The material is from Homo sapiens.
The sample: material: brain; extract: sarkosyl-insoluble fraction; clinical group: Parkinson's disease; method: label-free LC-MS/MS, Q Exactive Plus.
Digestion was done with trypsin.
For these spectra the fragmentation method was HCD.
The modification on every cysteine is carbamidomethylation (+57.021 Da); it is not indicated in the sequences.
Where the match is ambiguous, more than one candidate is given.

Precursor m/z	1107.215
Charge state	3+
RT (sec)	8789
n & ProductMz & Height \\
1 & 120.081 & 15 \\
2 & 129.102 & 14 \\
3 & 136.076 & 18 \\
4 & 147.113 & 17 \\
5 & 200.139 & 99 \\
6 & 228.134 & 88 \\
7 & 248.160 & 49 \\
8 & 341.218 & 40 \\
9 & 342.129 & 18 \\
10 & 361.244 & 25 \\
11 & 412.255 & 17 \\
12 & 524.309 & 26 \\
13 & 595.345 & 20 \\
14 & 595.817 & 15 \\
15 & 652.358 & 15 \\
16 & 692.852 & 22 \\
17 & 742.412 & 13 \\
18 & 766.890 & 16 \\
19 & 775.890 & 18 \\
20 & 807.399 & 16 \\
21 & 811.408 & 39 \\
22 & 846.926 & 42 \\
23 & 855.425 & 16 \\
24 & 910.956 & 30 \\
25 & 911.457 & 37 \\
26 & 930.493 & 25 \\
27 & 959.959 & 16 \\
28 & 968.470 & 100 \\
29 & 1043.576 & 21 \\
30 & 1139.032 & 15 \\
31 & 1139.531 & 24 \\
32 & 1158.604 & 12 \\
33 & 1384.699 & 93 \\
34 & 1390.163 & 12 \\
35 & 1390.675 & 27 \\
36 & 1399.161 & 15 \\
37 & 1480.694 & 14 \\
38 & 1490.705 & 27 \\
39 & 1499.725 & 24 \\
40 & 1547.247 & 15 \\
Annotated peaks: 147.11 [y1 +K] | 248.16 [y2 +T] | 361.24 [y3 +I] | 524.31 [y4 +Y] | 595.35 [y5 +A] | 742.41 [y6 +F] | 930.49 [y8 +ST] | 1043.58 [y9 +L] | 1158.60 [y10 +D] | 1384.70 [y12 +PE] | 692.85 [y12^2] | 1499.73 [y13 +D] | 1390.16 [y24^2] | 228.13 [b2 +NI] | 341.22 [b3 +I] | 412.26 [b4 +A] | 807.40 [b7 +EHE] | 595.82 [b10^2 +IRN] | 652.36 [b11^2 +I] | 775.89 [b13^2 +SC] | 811.41 [b14^2 +A] | 846.93 [b15^2 +A] | 910.96 [b16^2 +Q] | 968.47 [b17^2 +D] | 1139.03 [b20^2 +PED] | 129.10 [y1-H2O] | 766.89 [b13-H2O^2] | 959.96 [b17-NH3^2] | 200.14 [a2] | 342.13 [internal DPE] | 120.08 [F immonium] | 136.08 [Y immonium] | 911.46 [b16^2 isotope] | 1139.53 [b20^2 isotope] | 1390.68 [y24^2 isotope]
Assignment: NIIAEHEIRNISCAAQDPEDLSTFAYITK (99%)
Theoretical neutral mass: 3318.6191 Da | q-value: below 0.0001 | Observed mass: 3318.623 Da | Order not shown by the fragments: N1-I2, H6-E7, I8-N10, S12-C13, P18-E19, S22-T23